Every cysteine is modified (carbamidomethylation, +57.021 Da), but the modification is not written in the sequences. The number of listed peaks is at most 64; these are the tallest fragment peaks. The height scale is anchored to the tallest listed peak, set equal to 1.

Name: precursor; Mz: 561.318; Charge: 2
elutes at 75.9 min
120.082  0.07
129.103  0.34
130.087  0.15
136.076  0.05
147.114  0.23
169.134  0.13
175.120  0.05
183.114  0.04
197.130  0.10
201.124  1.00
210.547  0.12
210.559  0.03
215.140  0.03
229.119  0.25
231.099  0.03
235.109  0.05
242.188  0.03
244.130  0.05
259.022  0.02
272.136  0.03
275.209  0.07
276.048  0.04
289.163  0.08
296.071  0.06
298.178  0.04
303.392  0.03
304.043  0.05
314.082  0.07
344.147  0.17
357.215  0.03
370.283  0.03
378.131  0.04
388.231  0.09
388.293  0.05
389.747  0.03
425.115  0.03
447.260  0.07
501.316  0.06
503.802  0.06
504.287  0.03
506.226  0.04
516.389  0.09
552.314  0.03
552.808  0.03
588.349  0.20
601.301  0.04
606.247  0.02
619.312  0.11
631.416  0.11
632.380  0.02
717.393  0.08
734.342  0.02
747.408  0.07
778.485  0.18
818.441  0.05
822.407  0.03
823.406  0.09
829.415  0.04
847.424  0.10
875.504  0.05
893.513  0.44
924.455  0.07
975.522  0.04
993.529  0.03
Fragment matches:
imm(F)	120.082
y1-H2O	129.103
y1-NH3	130.087
y1	147.114
a2	201.124
b2	229.119
internal KL	242.188
internal DK	244.130
y2	275.209
b3	344.147
internal DKL	357.215
y3-H2O	370.283
internal DFD	378.131
y3	388.293
y6(2+)	389.747
y7(2+)	447.260
y8(2+)	503.802
internal FDKL	504.287
internal DFDK	506.226
y4	516.389
prec-H2O(2+)	552.314
prec-NH3(2+)	552.808
b5	606.247
y5	631.416
b6	734.342
y6	778.485
b7-H2O	829.415
b7	847.424
y7-H2O	875.504
y7	893.513
b8	975.522
Call: DLDFDKLKK (99%)
Modifications: none; Molecular formula: C51H84N12O16; Calculated mass: 1120.6128 Da; Bonds covered: 8 of 8; Measured neutral mass: 1120.621 Da; Stretches of unproven order: none

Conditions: The specimen is from Drosophila melanogaster. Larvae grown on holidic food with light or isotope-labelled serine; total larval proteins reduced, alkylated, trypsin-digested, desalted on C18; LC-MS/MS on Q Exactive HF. For digestion, trypsin was used. MS2 fragmentation method: HCD.